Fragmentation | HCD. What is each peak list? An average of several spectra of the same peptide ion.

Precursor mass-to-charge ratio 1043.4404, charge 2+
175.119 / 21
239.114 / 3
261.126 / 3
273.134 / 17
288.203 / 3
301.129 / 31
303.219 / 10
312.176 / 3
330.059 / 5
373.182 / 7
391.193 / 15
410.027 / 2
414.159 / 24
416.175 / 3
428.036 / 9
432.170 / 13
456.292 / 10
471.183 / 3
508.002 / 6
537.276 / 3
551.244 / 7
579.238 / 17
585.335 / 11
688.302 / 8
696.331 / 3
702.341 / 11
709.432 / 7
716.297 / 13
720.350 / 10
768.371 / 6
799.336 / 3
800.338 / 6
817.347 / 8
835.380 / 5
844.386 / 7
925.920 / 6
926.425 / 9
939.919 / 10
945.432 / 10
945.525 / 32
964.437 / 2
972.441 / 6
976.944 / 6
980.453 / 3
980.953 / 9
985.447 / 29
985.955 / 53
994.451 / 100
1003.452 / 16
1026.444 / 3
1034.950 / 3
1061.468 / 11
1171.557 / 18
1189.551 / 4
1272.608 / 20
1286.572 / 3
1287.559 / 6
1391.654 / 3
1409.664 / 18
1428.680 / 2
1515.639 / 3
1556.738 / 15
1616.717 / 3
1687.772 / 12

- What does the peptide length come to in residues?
  It has 16 residues.

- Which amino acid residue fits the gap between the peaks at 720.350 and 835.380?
  The separation is 115.030, consistent with aspartate (D) at residue mass 115.027.

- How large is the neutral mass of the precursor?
  The m/z less the proton mass (1.00728), all multiplied by 2, is 2084.866 Da.

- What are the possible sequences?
  - HYMFHT[Phospho]KPEDLTDSER, 0.98

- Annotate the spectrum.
  994.451 [precursor-H3PO4 2+]; 301.129 [b2]; 414.159 [b3-H2O]; 175.119 [y1]; 1272.608 [y11-H3PO4]; 1171.557 [y10-H2O]; 1409.664 [y12-H3PO4]; 273.134 [a2]; 579.238 [b4]; 391.193 [y3]; 1556.738 [y13-H3PO4]; 432.170 [b3]; 716.297 [b5]; 1687.772 [y14-H3PO4]; 702.341 [y6-H2O]; 1061.468 [y9]; 720.350 [y6]; 926.425 [y15-H3PO4 2+ isotope]; 688.302 [a5]; 373.182 [y3-H2O]; 844.386 [y14-H3PO4 2+]; 551.244 [a4]; 925.920 [y15-H3PO4 2+]; 835.380 [y7]; 799.336 [b6-H3PO4]; 416.175 [int(MFH)]

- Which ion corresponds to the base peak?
  m/z 994.451 represents precursor-H3PO4 2+, namely the whole peptide after loss of phosphoric acid.

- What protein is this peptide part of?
  S-adenosylmethionine decarboxylase proenzyme (speD, P0A7F6), residues 226 to 241.

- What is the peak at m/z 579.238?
  Identity of m/z 579.238: b4 - the first 4 residues (HYMF), charge 1+.

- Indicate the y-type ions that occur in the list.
  y1, y3, y6, y7 and y9.